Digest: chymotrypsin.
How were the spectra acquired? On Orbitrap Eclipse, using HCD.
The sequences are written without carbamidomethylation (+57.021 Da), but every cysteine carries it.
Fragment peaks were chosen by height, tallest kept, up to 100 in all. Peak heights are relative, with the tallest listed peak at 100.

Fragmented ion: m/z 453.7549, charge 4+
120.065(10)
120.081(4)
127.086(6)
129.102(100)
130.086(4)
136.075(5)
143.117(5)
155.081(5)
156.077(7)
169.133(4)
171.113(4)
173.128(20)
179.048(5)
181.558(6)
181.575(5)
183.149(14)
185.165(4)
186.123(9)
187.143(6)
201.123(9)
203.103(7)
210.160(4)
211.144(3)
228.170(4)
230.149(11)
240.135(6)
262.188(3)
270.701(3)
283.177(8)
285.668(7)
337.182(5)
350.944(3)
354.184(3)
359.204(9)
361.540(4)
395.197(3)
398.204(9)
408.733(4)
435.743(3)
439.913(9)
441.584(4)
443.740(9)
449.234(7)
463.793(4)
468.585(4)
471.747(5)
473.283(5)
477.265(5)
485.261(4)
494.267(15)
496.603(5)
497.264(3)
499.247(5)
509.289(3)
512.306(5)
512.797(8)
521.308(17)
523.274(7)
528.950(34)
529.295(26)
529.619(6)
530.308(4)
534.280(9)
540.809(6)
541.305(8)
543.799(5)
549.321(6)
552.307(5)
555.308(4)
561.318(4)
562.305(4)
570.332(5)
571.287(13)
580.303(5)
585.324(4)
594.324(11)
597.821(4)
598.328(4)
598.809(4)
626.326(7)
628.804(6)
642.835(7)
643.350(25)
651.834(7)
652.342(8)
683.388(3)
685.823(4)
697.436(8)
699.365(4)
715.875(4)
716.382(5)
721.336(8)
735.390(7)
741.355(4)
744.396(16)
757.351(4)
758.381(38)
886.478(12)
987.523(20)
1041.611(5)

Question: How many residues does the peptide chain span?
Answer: Residue count: 17.

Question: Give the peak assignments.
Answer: {"758.38": "y7", "528.95": "y15^3", "643.35": "y6", "987.52": "y9", "744.40": "y14^2", "494.27": "y9^2", "886.48": "y8", "594.32": "y11^2", "359.20": "y3", "443.74": "y8^2", "398.20": "int(PGKD)", "652.34": "y12^2 M+1", "283.18": "int(PGK)", "651.83": "y12^2", "735.39": "y14-H2O^2", "626.33": "y6-NH3", "203.10": "y2", "642.84": "y12-H2O^2", "716.38": "y13^2 M+1", "543.80": "y10^2", "496.60": "y14^3", "741.36": "y7-NH3", "485.26": "y9-H2O^2", "210.16": "b2-H2O", "715.88": "y13^2", "228.17": "b2", "585.32": "b11^2", "211.14": "b2-NH3"}

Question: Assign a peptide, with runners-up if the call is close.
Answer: KVPGKDTVTKDNGIRPS (confidence 0.99)

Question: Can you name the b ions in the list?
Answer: b2 and b11.

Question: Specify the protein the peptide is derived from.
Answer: Trifunctional enzyme subunit beta, mitochondrial (HADHB, P55084), residues 268 to 284.

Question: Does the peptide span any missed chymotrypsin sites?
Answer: No site was missed.

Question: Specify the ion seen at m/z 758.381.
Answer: m/z 758.381, ion y7, the last 7 residues (DNGIRPS), charge 1+.